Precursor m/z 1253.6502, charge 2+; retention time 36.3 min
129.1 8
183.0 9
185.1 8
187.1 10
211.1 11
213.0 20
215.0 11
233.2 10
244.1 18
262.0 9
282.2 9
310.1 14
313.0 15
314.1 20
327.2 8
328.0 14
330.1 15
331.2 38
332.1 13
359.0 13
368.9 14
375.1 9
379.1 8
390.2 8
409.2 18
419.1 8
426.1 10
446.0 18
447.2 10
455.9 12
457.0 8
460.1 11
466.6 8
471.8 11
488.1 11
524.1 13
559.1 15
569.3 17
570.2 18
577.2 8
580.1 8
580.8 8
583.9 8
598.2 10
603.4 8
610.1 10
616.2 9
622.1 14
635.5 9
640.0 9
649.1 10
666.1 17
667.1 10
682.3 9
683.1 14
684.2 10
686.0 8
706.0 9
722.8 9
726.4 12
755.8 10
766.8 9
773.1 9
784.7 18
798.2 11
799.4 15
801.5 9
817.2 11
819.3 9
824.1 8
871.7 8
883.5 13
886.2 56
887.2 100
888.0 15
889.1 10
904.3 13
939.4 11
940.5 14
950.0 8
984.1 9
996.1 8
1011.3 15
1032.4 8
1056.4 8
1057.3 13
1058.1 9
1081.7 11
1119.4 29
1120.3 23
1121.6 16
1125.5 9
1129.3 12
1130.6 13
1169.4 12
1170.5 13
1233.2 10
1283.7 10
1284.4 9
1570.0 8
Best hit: VLTLDPNDENIILGIPDDIDPSK (highly likely)
Modifications: none
Molecular formula: C110H180N26O40
Precursor error: +0.3 ppm
Cleavages seen: 8 of 22
Stretches of unproven order: V1-L2, L4-I12, G14-I15, P16-D18, P21-K23
Peak labels:
- 331.2: y3
- 446.0: y4
- 559.1: y5
- 886.2: y8
- 1056.4: y10
- 1169.4: y11
- 213.0: b2
- 314.1: b3
- 129.1: y1-H2O
- 313.0: y3-H2O
- 409.2: b4-H2O
- 524.1: b5-H2O
- 185.1: a2

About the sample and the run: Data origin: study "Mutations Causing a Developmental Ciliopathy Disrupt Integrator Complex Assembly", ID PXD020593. Species in the dataset: Drosophila melanogaster and Homo sapiens. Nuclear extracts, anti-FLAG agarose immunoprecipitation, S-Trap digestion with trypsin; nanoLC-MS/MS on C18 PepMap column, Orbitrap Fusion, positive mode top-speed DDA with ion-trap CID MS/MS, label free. Conditions of this sample: strain: S2. Proteolysis: trypsin. The mass spectrometer was Orbitrap Fusion. Expect fragment mass errors of up to 0.5 m/z.